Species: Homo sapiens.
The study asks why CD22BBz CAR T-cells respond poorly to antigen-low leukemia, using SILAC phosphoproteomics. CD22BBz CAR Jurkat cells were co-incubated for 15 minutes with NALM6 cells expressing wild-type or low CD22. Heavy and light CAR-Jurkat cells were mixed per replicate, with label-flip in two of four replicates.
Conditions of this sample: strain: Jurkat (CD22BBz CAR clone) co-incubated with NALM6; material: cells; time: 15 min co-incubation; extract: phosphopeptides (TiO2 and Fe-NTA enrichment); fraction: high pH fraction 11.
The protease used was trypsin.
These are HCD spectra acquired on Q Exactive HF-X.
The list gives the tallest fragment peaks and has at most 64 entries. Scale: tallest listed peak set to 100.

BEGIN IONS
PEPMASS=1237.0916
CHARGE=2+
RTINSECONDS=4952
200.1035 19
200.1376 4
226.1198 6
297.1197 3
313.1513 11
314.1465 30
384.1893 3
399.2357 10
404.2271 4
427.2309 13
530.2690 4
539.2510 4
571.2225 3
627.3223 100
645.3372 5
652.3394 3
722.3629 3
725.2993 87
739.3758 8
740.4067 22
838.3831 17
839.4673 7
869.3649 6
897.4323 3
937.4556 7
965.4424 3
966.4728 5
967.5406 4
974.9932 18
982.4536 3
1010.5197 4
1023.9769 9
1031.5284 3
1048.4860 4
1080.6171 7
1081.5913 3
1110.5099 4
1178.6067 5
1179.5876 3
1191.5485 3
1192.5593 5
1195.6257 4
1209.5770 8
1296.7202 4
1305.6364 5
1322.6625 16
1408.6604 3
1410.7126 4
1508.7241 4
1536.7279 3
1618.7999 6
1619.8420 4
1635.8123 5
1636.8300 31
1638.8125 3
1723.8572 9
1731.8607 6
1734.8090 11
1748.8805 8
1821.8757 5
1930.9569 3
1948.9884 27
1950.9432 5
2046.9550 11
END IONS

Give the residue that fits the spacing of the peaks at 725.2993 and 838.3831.
The gap comes to 113.0838. The residue that fits is leucine or isoleucine (L/I), residue mass 113.0841.

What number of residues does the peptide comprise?
Its length is 22 residues.

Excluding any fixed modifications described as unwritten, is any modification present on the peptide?
Yes; phosphorylation on S19.

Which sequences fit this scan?
AQNLPQSPENTDLQVIPGS[Phospho]QTR (very likely)

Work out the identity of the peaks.
404.23 -> y3; 571.22 -> y4; 725.30 -> y6; 838.38 -> y7; 937.46 -> y8; 1178.61 -> y10; 1508.72 -> y13; 1734.81 -> y15; 2046.96 -> y18; 1023.98 -> y18++; 200.10 -> b2; 314.15 -> b3; 427.23 -> b4; 652.34 -> b6; 739.38 -> b7; 1408.66 -> b13; 1536.73 -> b14; 1635.81 -> b15; 1748.88 -> b16; 530.27 -> y5-H3PO4; 627.32 -> y6-H3PO4; 740.41 -> y7-H3PO4; 839.47 -> y8-H3PO4; 967.54 -> y9-H3PO4; 1048.49 -> y9-NH3; 1080.62 -> y10-H3PO4; 1195.63 -> y11-H3PO4; 1636.83 -> y15-H3PO4; 1723.86 -> y16-H3PO4; 1948.99 -> y18-H3PO4; 974.99 -> y18-H3PO4++; 1031.53 -> y19-H3PO4++; 1192.56 -> y21-H2O++; 297.12 -> b3-NH3; 1618.80 -> b15-NH3; 1731.86 -> b16-NH3; 399.24 -> a4; 226.12 -> internal-PQ; 313.15 -> internal-PQS; 539.25 -> internal-PQSPE

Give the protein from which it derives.
Metal transporter CNNM3 (CNNM3, Q8NE01), residues 655 to 676.

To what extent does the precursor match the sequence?
Since the calculated m/z is 1237.0896, the error works out to +1.6 ppm.